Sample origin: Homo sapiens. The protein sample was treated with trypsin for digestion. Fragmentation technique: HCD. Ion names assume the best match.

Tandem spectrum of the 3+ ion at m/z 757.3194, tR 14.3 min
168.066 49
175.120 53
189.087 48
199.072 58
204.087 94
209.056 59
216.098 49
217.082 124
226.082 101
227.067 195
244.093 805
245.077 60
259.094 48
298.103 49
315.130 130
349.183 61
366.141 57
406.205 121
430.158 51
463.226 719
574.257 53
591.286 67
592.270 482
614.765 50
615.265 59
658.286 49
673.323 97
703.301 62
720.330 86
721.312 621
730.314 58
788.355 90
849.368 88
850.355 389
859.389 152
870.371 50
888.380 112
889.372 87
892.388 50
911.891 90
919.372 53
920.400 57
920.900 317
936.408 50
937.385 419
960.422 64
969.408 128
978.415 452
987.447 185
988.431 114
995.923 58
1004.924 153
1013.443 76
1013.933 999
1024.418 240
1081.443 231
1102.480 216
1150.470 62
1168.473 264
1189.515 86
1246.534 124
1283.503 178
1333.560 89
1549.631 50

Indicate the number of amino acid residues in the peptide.
23 amino acid residues.

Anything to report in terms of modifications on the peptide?
Yes. Mods: deamidation on Q18.

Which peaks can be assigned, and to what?
175.120 (y1), 349.183 (y3), 406.205 (y4), 463.226 (y5), 592.270 (y6), 721.312 (y7), 850.355 (y8), 937.385 (y9), 1024.418 (y10), 1081.443 (y11), 1168.473 (y12), 1283.503 (y13), 892.388 (y18++), 920.900 (y19++), 978.415 (y20++), 1013.933 (y21++), 244.093 (b2), 315.130 (b3), 430.158 (b4), 730.314 (b7), 888.380 (b9), 987.447 (b10), 1102.480 (b11), 1189.515 (b12), 1246.534 (b13), 1333.560 (b14), 1549.631 (b16), 574.257 (y6-H2O), 703.301 (y7-H2O), 919.372 (y9-H2O), 1150.470 (y12-H2O), 911.891 (y19-H2O++), 969.408 (y20-H2O++), 1004.924 (y21-H2O++), 226.082 (b2-H2O), 227.067 (b2-NH3), 298.103 (b3-NH3), 870.371 (b9-H2O), 614.765 (b13-H2O++), 658.286 (b14-H2O++), 216.098 (a2), 189.087 (internal SE-CO), 199.072 (internal SE-H2O), 217.082 (internal SE), 259.094 (internal EE), 615.265 (b13-H2O++ iso1)

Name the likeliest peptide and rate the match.
1. DQADGSRASVDSGSSEEQ[+0.9840]GGSSR | 0.99